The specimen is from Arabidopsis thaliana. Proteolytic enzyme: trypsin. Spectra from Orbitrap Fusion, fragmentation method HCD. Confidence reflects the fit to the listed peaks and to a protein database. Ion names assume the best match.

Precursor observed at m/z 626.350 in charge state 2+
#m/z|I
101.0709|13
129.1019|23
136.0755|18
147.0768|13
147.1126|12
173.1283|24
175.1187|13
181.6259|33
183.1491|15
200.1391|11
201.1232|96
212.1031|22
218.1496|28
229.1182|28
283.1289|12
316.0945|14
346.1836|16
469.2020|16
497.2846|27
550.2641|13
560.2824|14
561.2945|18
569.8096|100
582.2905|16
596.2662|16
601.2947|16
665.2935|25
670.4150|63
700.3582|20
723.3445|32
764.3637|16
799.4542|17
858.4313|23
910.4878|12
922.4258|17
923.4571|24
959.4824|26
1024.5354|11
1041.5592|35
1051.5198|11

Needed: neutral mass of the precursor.
Result 1250.685 Da; calc: (m/z − 1.00728) × 2.

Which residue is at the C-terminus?
K (lysine).

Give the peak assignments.
147.1126	y1 +K
218.1496	y2 +A
670.4150	y6
799.4542	y7 +E
1041.5592	y9 +NQ
569.8096	y10^2 +P
582.2905	b5
129.1019	y1-H2O
200.1391	y2-H2O
201.1232	y2-NH3
910.4878	y8-NH3
1024.5354	y9-NH3
561.2945	y10-NH3^2
183.1491	a2
212.1031	internal PN
469.2020	internal PNQE
101.0709	imm Q

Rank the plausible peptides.
1. LPNQEPILEAK: near certain, 99%